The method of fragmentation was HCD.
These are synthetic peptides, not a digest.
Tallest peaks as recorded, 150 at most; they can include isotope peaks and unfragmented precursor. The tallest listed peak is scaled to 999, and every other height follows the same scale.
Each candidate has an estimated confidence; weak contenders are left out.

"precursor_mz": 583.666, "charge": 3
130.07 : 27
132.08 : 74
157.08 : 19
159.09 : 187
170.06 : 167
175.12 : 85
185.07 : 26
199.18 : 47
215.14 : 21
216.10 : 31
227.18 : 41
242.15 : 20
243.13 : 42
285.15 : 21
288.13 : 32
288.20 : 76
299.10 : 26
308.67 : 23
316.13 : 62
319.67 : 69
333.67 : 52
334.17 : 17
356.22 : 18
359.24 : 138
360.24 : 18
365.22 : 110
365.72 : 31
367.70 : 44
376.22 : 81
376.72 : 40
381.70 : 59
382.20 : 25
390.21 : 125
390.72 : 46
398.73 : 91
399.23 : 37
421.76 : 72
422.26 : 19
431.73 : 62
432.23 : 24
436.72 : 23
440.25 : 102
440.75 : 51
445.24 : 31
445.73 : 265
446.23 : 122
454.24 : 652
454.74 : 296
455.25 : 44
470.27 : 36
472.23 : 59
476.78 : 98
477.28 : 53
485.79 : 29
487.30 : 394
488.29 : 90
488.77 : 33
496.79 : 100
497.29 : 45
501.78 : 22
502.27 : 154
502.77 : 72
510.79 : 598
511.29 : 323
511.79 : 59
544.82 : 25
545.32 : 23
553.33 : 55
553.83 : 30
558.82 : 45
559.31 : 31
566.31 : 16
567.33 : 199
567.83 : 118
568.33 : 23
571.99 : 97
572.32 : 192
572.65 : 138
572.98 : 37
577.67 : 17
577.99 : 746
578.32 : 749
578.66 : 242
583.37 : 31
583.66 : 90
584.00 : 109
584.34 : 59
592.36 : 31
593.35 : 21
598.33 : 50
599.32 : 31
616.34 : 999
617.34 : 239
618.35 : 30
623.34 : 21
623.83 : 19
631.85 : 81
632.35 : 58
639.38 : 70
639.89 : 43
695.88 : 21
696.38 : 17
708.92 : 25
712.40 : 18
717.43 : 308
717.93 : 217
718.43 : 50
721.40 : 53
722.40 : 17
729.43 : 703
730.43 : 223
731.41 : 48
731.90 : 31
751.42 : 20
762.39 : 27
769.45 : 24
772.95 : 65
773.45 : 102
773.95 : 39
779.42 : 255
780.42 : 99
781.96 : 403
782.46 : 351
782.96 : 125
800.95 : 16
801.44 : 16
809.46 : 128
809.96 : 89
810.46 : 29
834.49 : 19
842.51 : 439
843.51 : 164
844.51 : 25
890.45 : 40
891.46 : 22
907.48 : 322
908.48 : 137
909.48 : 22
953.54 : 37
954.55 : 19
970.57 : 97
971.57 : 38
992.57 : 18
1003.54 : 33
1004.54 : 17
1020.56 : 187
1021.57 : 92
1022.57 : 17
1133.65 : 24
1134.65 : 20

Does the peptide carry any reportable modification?
No.

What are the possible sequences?
WERPPLQLLEQALR
Probability correct: 0.99

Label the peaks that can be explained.
175.12 [y1 +R], 288.20 [y2 +L], 359.24 [y3 +A], 487.30 [y4 +Q], 616.34 [y5 +E], 308.67 [y5^2], 729.43 [y6 +L], 365.22 [y6^2], 842.51 [y7 +L], 421.76 [y7^2], 970.57 [y8 +Q], 485.79 [y8^2], 639.38 [y11^2 +PPL], 717.43 [y12^2 +R], 781.96 [y13^2 +E], 316.13 [b2 +WE], 472.23 [b3 +R], 285.15 [b4^2 +P], 333.67 [b5^2 +P], 779.42 [b6 +L], 390.21 [b6^2], 907.48 [b7 +Q], 454.24 [b7^2], 1020.56 [b8 +L], 510.79 [b8^2], 1133.65 [b9 +L], 567.33 [b9^2], 631.85 [b10^2 +E], 695.88 [b11^2 +Q], 470.27 [y4-NH3], 598.33 [y5-H2O], 599.32 [y5-NH3], 712.40 [y6-NH3], 356.22 [y6-H2O^2], 953.54 [y8-NH3], 476.78 [y8-H2O^2], 708.92 [y12-NH3^2], 772.95 [y13-H2O^2], 773.45 [y13-NH3^2], 762.39 [b6-NH3], 381.70 [b6-NH3^2], 890.45 [b7-NH3], 445.24 [b7-H2O^2], 445.73 [b7-NH3^2], 1003.54 [b8-NH3], 501.78 [b8-H2O^2], 502.27 [b8-NH3^2], 558.82 [b9-NH3^2], 623.34 [b10-NH3^2], 288.13 [a2], 992.57 [a8], 577.67 [precursor-H2O^3], 577.99 [precursor-NH3^3], 583.66 [precursor^3], 199.18 [int(LL-CO)], 215.14 [int(LE-CO)], 227.18 [int(LL)], 242.15 [int(LQ)], 243.13 [int(LE)], 159.09 [immonium W], 334.17 [b5^2 M+1], 360.24 [y3 M+1], 365.72 [y6^2 M+1], 382.20 [b6-NH3^2 M+1], 390.72 [b6^2 M+1], 422.26 [y7^2 M+1], 446.23 [b7-NH3^2 M+1], 454.74 [b7^2 M+1], 455.25 [b7^2 M+2], 477.28 [y8-H2O^2 M+1], 502.77 [b8-NH3^2 M+1], 511.29 [b8^2 M+1], 511.79 [b8^2 M+2], 559.31 [b9-NH3^2 M+1], 567.83 [b9^2 M+1], 568.33 [b9^2 M+2], 578.32 [precursor-NH3^3 M+1], 578.66 [precursor-NH3^3 M+2], 584.00 [precursor^3 M+1], 617.34 [y5 M+1], 618.35 [y5 M+2], 623.83 [b10-NH3^2 M+1], 632.35 [b10^2 M+1], 639.89 [y11^2 M+1], 696.38 [b11^2 M+1], 717.93 [y12^2 M+1], 718.43 [y12^2 M+2], 730.43 [y6 M+1], 773.95 [y13-NH3^2 M+1], 780.42 [b6 M+1], 782.46 [y13^2 M+1], 782.96 [y13^2 M+2], 843.51 [y7 M+1], 844.51 [y7 M+2], 891.46 [b7-NH3 M+1], 908.48 [b7 M+1], 909.48 [b7 M+2], 954.55 [y8-NH3 M+1], 971.57 [y8 M+1], 1004.54 [b8-NH3 M+1], 1021.57 [b8 M+1], 1022.57 [b8 M+2], 1134.65 [b9 M+1]

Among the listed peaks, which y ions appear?
y1, y2, y3, y4, y5, y6, y7, y8, y11, y12 and y13.

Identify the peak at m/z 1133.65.
m/z 1133.65 is identified as b9, representing the first 9 residues (WERPPLQLL), charge 1+.

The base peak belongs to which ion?
That peak, m/z 616.34, is y5: the last 5 residues (EQALR), charge 1+.

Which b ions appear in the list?
b2, b3, b4, b5, b6, b7, b8, b9, b10 and b11.